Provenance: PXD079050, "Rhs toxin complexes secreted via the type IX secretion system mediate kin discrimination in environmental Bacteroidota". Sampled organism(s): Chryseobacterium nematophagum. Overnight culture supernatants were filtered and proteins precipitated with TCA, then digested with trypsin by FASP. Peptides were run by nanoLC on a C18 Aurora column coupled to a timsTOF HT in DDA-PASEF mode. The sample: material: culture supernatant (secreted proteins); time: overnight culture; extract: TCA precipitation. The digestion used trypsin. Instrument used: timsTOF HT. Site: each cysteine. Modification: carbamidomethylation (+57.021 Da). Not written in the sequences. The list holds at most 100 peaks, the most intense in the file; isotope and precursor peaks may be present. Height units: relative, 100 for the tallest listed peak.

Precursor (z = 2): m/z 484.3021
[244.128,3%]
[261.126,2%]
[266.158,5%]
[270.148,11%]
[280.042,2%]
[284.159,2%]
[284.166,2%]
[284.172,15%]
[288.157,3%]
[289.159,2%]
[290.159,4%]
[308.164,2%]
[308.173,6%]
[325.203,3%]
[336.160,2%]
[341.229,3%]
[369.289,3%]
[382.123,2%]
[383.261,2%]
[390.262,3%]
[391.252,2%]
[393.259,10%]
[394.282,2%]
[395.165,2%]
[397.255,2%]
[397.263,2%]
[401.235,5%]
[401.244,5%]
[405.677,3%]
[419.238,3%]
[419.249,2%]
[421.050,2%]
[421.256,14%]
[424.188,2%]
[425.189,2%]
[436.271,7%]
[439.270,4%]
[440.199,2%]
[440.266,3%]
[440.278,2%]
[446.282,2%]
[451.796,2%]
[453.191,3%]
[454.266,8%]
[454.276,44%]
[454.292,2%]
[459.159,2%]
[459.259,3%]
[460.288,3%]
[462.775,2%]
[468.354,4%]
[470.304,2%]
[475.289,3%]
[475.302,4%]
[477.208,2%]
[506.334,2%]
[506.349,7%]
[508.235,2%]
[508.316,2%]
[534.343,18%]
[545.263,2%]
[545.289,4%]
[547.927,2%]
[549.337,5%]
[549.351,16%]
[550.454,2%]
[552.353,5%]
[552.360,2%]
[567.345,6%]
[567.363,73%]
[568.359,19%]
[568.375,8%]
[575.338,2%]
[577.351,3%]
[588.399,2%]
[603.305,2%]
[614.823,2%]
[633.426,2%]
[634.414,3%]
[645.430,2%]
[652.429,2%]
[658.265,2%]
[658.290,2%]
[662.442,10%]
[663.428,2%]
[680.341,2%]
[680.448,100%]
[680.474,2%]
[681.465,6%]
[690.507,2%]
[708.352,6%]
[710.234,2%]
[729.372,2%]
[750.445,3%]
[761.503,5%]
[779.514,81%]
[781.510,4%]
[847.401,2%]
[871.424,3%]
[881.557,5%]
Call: STVIIGLHK
ID confidence: 99%
Lower-ranked matches: none close
Modifications: none
Chemical formula: C44H78N12O12
Theoretical neutral mass: 966.5862 Da
Bonds covered: 6 of 8
Observed mass: 966.590 Da
Fragment annotation: 680.448 = y6 | 779.514 = y7 | 567.363 = y5 | 454.276 = y4 | 284.172 = y2 | 421.256 = IGLH internal | 270.148 = b3-H2O | 436.271 = y4-H2O | 308.173 = GLH internal | 401.235 = b4 | 475.302 = p-H2O^2+ | 288.157 = b3 | 390.262 = y7^2+ | 397.255 = y3 | 663.428 = y6-NH3